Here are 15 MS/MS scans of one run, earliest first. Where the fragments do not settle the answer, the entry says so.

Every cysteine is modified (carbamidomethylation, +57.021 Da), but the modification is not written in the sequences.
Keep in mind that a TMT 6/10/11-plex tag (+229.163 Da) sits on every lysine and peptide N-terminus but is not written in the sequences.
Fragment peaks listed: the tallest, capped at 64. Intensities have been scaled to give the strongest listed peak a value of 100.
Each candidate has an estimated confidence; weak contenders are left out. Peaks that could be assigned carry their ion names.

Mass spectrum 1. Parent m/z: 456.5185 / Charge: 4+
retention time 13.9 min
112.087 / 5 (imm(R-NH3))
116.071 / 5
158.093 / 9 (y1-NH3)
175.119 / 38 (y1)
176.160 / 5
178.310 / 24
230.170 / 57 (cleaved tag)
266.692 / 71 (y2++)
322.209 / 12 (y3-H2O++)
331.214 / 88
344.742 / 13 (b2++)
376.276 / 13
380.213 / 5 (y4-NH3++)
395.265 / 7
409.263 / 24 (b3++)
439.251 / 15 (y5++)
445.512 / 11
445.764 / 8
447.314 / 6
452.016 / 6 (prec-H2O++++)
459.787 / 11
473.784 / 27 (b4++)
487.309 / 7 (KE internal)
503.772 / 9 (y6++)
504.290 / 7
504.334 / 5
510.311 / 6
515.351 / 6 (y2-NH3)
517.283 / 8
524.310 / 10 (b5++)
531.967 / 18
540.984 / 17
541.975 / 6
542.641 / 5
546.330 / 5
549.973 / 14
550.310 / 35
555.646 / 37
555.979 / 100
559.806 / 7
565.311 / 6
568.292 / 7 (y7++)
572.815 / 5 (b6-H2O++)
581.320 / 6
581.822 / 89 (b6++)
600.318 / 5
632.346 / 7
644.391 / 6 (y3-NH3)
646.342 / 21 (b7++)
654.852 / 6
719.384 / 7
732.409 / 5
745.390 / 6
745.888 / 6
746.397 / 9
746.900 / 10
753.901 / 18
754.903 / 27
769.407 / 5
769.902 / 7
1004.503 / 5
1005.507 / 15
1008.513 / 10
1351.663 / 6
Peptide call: TKEETDEKR (near certain)
Theoretical neutral mass: 1822.0405 Da
Error: +2.4 ppm
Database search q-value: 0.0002
Species: Arabidopsis thaliana

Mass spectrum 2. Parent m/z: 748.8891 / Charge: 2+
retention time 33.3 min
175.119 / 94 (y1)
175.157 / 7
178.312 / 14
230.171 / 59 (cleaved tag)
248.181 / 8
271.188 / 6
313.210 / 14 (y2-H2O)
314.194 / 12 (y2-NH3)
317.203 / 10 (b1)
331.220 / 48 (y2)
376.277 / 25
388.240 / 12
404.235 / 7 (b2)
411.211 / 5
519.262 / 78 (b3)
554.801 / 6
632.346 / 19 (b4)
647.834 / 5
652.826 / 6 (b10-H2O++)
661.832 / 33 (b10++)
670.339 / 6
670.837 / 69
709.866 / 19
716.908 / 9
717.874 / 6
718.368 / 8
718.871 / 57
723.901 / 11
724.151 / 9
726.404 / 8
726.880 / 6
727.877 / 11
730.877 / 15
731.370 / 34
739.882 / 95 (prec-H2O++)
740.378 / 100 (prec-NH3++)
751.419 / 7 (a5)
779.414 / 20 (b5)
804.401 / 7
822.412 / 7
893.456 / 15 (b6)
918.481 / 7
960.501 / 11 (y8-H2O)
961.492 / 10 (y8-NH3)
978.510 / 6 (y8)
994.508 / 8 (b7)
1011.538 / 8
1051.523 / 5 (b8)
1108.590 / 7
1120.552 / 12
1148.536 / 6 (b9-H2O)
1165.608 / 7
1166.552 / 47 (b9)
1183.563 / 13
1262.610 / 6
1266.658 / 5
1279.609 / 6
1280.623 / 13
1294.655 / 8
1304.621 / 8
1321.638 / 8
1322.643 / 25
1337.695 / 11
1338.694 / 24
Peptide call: SSDLFNTGDRR (near certain)
Theoretical neutral mass: 1495.7582 Da
Error: +3.6 ppm
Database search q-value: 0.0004

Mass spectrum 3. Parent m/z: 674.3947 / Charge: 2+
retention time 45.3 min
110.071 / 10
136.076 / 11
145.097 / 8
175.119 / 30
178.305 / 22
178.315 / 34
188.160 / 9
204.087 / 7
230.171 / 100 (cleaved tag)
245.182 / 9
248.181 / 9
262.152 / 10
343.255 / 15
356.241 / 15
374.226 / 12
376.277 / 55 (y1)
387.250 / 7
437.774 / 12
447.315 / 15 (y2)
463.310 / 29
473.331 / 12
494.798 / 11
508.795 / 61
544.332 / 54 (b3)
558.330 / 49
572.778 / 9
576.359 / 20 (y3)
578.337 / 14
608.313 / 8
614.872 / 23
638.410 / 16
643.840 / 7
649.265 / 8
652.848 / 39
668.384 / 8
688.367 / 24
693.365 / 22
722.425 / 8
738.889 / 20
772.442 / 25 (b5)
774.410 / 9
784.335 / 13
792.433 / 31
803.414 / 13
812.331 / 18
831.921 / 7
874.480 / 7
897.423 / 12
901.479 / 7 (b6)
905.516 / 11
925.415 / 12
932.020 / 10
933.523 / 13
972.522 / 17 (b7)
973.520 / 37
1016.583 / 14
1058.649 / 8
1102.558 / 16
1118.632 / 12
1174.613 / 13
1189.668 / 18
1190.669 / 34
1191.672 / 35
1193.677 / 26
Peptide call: SNLIDEAK (toss-up)

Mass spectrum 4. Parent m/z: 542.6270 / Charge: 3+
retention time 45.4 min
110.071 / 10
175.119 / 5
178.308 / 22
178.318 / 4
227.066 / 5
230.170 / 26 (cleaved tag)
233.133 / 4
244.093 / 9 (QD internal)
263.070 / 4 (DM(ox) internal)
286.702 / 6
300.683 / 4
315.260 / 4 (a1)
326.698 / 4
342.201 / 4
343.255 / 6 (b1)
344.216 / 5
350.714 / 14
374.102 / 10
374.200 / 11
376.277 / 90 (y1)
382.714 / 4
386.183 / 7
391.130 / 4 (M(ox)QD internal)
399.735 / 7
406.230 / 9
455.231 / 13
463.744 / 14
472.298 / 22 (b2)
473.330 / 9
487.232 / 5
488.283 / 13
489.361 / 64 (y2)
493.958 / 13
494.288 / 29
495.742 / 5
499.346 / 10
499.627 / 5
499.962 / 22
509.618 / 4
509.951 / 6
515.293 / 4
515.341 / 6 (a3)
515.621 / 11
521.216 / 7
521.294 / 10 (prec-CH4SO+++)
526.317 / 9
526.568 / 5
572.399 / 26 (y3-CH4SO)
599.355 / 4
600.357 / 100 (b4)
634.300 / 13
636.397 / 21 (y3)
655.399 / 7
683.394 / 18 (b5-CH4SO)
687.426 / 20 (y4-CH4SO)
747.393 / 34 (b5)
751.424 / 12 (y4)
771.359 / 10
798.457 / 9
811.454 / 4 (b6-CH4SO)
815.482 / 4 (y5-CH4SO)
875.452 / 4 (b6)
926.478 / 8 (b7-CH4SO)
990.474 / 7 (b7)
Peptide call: LEAGM(ox)QDM(ox)LK (near certain)
Theoretical neutral mass: 1624.8570 Da
Error: +1.3 ppm
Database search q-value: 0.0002

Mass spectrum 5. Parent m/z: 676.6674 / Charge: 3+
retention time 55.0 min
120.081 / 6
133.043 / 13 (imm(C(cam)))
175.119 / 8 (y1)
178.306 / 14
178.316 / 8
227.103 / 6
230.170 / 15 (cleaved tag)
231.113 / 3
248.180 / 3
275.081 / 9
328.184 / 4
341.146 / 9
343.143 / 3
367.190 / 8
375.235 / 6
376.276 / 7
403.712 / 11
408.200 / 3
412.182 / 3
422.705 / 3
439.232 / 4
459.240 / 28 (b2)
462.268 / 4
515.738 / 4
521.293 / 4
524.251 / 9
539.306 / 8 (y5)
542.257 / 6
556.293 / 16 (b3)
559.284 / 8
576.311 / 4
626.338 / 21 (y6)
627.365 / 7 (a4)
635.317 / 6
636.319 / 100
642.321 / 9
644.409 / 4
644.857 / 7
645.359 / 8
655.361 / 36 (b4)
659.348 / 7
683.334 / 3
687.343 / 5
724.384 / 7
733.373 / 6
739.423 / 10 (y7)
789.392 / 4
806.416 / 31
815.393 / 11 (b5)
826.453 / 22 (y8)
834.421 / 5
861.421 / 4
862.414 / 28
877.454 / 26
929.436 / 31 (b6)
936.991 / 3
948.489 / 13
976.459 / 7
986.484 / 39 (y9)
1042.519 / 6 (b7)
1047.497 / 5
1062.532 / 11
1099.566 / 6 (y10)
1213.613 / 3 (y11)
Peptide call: NDPVCNICSISGHVAR (very likely)
Theoretical neutral mass: 2026.9880 Da
Error: -3.7 ppm
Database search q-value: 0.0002

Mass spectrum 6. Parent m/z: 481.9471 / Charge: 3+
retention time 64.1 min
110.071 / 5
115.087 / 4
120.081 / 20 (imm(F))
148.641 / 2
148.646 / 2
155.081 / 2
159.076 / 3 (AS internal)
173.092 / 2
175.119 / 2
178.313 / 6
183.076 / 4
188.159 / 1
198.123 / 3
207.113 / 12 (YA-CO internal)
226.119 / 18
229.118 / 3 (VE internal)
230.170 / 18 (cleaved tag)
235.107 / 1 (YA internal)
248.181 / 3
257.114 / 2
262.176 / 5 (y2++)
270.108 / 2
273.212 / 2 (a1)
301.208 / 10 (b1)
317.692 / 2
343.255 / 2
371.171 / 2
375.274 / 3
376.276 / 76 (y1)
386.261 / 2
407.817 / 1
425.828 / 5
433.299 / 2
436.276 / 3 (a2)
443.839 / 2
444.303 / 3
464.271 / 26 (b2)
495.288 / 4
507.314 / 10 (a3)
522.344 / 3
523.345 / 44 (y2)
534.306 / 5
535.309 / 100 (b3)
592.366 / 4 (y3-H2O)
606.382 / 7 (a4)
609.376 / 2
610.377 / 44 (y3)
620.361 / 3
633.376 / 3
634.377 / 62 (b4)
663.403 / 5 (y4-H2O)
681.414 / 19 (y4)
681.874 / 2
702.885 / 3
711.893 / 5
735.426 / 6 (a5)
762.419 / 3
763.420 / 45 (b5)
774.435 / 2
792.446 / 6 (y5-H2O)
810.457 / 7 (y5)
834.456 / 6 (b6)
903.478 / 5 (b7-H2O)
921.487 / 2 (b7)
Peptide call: AYAVEASFK (near certain)
Theoretical neutral mass: 1442.8175 Da
Error: +1.4 ppm
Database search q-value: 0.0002

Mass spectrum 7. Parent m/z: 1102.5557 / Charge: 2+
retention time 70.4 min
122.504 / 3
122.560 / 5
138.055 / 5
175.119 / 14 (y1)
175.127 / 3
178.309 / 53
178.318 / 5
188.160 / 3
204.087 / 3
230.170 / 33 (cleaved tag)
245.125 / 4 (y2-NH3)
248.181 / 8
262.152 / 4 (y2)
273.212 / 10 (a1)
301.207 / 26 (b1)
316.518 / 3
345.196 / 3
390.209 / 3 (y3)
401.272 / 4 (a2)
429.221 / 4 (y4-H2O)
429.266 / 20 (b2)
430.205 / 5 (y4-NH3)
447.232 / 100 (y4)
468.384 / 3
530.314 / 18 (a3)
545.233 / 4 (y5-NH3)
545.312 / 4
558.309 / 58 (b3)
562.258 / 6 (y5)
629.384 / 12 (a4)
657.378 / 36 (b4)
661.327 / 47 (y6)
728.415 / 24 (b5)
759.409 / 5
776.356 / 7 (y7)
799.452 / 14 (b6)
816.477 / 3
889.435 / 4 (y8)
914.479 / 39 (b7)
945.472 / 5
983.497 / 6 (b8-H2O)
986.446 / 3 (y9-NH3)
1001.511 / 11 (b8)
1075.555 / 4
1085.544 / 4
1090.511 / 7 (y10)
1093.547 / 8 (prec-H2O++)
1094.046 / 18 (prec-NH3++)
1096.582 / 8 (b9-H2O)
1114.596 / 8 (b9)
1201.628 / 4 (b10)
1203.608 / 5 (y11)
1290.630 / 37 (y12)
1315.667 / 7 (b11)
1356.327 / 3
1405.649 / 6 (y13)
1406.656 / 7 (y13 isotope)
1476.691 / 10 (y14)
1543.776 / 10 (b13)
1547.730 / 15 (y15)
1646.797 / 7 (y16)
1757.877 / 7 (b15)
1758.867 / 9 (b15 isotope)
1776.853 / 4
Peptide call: AQEVAADSLSNLDVDGQSR (near certain)
Theoretical neutral mass: 2203.0920 Da
Error: +2.2 ppm
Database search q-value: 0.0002

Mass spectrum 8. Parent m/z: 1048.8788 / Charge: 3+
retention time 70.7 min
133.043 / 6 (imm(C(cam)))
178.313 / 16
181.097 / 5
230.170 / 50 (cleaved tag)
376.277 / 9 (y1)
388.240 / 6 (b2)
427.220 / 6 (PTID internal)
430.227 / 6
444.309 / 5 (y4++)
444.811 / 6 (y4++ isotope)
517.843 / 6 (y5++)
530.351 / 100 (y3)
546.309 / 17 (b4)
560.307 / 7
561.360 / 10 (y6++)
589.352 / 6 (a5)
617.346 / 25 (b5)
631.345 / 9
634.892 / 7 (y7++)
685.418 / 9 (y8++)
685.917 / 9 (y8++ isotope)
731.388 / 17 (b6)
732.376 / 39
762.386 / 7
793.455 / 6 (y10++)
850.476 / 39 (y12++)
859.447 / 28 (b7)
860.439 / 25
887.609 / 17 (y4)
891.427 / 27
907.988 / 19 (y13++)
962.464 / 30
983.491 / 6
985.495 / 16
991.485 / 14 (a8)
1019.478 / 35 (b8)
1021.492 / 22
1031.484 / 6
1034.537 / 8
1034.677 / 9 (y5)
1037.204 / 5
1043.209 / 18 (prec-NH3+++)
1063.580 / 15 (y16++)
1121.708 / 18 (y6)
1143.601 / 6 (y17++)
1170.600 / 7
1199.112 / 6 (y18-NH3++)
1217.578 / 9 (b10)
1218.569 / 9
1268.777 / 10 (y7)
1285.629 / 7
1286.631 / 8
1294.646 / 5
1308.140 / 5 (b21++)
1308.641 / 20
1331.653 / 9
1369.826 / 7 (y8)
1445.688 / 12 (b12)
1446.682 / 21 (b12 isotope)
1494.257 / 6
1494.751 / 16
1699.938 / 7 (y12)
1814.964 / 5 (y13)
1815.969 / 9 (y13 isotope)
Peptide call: GTGTANQCPTIDGGSETFSFKPGK (near certain)
Theoretical neutral mass: 3143.6166 Da
Error: -0.6 ppm
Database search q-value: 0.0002
Species: Arabidopsis thaliana

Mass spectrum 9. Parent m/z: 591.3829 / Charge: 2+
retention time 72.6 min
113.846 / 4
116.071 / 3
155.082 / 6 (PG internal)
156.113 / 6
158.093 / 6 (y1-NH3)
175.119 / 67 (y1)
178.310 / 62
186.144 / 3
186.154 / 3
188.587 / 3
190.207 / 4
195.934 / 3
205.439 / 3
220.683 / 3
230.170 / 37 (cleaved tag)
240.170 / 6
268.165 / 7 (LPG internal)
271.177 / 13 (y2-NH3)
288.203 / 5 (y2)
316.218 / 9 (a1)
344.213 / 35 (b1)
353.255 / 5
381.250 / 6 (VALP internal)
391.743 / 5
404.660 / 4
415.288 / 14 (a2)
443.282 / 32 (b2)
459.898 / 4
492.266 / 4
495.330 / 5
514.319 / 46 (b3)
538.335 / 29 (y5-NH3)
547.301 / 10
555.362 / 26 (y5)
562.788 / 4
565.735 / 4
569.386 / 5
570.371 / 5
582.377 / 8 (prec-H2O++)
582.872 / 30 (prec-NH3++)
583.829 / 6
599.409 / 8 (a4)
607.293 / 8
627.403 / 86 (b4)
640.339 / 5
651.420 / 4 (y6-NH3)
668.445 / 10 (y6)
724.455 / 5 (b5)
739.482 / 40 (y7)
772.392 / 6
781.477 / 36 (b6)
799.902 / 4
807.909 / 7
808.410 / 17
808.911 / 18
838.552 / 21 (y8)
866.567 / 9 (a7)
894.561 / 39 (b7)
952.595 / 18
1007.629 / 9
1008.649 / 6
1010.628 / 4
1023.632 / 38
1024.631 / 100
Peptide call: NVALPGLIR (near certain)
Theoretical neutral mass: 1180.7495 Da
Error: +1.5 ppm
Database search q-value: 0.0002
Species: Arabidopsis thaliana

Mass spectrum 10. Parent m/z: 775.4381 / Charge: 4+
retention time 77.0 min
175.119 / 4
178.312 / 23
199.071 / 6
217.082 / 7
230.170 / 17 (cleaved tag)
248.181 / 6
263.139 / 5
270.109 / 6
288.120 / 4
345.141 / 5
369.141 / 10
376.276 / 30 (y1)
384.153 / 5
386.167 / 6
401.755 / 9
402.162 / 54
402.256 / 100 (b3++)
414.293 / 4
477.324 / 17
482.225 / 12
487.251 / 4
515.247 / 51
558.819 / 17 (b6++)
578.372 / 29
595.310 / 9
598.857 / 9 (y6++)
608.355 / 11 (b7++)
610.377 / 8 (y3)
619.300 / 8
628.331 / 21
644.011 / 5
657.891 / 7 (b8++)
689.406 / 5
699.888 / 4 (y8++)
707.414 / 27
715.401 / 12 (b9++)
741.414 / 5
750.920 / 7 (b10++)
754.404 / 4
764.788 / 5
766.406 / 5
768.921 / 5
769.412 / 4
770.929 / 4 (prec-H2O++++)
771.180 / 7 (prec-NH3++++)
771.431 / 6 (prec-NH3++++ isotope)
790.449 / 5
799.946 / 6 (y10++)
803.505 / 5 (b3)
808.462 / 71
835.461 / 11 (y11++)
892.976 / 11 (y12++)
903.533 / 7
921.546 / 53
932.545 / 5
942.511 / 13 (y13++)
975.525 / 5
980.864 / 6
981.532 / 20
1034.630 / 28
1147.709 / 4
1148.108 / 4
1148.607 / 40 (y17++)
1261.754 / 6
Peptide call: KTDPSEVVDASLSDKNDSFK (very likely)
Theoretical neutral mass: 3097.6954 Da
Error: +9.0 ppm
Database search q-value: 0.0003

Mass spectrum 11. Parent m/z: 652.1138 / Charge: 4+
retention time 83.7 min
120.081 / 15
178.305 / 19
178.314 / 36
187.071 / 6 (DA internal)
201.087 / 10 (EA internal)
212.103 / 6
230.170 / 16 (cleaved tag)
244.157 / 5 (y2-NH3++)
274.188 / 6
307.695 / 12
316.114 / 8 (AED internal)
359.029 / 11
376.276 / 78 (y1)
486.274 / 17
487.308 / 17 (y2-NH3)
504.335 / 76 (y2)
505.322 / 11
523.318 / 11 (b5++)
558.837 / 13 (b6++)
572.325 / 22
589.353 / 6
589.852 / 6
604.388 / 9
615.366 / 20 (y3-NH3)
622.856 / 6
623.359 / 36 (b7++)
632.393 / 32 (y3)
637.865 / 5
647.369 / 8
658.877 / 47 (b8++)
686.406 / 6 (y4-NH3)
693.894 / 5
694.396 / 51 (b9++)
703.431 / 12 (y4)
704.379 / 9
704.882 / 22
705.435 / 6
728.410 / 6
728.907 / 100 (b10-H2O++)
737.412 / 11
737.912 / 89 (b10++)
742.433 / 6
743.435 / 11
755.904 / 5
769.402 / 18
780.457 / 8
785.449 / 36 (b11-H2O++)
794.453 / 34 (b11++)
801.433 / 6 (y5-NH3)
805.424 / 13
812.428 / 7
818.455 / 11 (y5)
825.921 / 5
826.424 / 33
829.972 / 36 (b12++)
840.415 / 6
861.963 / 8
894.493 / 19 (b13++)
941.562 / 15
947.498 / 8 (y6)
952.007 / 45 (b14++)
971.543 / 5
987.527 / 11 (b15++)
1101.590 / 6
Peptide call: LSEKEAEAASLAEDAQQK (near certain)
Theoretical neutral mass: 2604.4215 Da
Error: +1.8 ppm
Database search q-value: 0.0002

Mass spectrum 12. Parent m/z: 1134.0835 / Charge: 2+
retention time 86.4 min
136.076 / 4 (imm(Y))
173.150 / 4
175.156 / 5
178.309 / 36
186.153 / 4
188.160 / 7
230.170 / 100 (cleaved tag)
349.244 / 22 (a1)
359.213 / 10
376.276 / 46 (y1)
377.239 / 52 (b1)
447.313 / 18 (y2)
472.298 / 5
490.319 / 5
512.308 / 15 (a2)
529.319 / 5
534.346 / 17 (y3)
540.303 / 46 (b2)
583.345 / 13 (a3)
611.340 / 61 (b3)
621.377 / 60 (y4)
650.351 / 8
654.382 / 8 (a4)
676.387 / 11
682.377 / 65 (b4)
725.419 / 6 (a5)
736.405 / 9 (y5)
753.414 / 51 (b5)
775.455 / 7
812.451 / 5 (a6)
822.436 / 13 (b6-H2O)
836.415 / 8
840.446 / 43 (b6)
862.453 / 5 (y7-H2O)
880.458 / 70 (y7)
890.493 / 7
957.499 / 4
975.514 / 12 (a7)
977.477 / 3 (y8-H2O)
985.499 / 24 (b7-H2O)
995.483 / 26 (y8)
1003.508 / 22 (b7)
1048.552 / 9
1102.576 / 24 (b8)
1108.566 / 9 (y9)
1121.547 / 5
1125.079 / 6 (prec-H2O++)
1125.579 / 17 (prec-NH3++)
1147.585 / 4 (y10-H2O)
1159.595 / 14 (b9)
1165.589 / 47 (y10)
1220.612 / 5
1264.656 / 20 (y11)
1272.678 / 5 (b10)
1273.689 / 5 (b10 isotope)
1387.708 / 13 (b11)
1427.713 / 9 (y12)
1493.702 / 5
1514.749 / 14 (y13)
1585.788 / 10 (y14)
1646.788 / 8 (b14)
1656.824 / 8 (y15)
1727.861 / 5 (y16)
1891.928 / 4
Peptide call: FYAAASYVGLDGSDSSAK (near certain)
Theoretical neutral mass: 2266.1523 Da
Error: +0.1 ppm
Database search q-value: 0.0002

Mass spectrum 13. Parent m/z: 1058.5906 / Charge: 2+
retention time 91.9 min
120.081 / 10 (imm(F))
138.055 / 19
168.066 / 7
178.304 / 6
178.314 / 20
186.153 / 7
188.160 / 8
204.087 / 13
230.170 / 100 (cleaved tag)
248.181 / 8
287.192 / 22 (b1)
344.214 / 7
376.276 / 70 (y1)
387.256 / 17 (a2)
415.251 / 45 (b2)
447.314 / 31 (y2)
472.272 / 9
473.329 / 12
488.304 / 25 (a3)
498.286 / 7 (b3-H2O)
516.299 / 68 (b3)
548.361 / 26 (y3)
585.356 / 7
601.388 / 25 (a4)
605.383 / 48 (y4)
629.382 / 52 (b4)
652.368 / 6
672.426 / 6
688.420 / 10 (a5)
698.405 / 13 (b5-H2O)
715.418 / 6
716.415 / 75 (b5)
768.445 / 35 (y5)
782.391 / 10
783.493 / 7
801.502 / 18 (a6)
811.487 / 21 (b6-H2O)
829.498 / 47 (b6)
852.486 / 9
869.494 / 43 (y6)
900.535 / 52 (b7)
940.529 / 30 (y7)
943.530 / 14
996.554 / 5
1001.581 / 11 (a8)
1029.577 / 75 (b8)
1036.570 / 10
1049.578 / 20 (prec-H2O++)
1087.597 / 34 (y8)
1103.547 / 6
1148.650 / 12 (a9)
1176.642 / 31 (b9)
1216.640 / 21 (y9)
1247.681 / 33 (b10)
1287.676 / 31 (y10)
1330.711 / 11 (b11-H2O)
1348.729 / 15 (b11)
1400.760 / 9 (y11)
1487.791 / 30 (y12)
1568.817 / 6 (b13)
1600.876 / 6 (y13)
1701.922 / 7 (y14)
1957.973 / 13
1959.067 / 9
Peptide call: GQTISLAEFATYGTAK (near certain)
Theoretical neutral mass: 2115.1618 Da
Error: +2.3 ppm
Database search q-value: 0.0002

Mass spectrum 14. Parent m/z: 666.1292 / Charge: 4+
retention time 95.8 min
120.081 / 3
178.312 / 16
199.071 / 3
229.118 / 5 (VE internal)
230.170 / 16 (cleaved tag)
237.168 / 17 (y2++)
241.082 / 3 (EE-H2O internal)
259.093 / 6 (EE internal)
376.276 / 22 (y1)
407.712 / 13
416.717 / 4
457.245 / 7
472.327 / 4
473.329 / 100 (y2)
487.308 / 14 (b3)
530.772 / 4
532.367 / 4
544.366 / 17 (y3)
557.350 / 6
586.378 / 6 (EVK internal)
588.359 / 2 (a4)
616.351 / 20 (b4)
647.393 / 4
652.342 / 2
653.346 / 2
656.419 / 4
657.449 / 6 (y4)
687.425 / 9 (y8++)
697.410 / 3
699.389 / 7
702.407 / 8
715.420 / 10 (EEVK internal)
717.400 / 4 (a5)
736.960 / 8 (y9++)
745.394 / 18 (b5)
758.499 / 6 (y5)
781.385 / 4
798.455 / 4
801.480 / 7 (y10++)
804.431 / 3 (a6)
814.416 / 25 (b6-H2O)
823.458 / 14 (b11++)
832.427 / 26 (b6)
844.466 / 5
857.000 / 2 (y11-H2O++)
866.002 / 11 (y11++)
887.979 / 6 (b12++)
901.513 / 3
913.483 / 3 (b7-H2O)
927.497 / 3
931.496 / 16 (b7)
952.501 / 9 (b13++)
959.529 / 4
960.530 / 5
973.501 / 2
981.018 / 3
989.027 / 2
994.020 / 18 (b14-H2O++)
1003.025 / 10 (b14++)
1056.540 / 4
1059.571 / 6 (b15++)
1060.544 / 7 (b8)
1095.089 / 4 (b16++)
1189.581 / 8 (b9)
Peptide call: GSLEESVEEVKEETLAPK (near certain)
Theoretical neutral mass: 2660.4729 Da
Error: +5.6 ppm
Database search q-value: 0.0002

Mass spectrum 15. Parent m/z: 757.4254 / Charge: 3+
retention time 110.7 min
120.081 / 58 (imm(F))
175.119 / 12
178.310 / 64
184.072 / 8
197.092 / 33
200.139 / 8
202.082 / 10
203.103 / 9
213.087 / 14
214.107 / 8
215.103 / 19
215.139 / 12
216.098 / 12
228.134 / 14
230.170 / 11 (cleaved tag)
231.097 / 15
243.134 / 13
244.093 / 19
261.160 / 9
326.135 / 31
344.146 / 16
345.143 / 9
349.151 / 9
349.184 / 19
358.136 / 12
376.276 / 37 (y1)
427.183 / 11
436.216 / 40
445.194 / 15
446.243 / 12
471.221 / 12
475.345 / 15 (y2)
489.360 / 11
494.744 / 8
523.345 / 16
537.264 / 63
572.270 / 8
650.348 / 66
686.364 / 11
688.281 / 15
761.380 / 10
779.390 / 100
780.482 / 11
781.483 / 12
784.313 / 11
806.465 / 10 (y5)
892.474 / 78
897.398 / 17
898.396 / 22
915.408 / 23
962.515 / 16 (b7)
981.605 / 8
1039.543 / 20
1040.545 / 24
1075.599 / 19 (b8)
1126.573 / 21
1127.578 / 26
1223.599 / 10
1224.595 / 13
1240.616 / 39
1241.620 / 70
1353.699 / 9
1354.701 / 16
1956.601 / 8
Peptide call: GYLVNDAIIFEAEMVK (very likely)
Theoretical neutral mass: 2269.2434 Da
Error: +4.8 ppm
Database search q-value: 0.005

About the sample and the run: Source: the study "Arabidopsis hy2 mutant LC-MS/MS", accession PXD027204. Organism of origin: Arabidopsis thaliana. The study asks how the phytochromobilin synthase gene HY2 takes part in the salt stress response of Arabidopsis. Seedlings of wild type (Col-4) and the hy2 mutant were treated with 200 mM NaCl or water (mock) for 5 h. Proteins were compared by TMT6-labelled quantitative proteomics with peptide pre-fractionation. Proteins were digested with trypsin. Instrument = Orbitrap Fusion Lumos; fragmentation = HCD.